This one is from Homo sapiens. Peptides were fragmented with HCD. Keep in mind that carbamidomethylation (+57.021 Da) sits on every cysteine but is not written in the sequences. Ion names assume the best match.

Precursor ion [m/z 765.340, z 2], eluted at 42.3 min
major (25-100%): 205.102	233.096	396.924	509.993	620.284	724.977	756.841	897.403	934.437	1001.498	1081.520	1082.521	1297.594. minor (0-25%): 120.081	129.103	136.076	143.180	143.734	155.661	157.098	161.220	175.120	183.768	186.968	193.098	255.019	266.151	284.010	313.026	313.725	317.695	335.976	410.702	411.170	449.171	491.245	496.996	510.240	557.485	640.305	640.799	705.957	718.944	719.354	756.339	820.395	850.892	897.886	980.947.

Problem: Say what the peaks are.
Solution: 205.102 [a2]; 1297.594 [y11]; 620.284 [y5]; 934.437 [y8]; 756.841 [prec-NH3++]; 1082.521 [y9 isotope]; 1081.520 [y9]; 233.096 [b2]; 719.354 [y6]; 756.339 [prec-H2O++]; 175.120 [y1]; 449.171 [b4]; 820.395 [y7]; 491.245 [y4]; 410.702 [y7++]; 120.081 [Imm-F]

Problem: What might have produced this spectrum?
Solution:
1. TMSEFNTVEANMR (confidence 99%)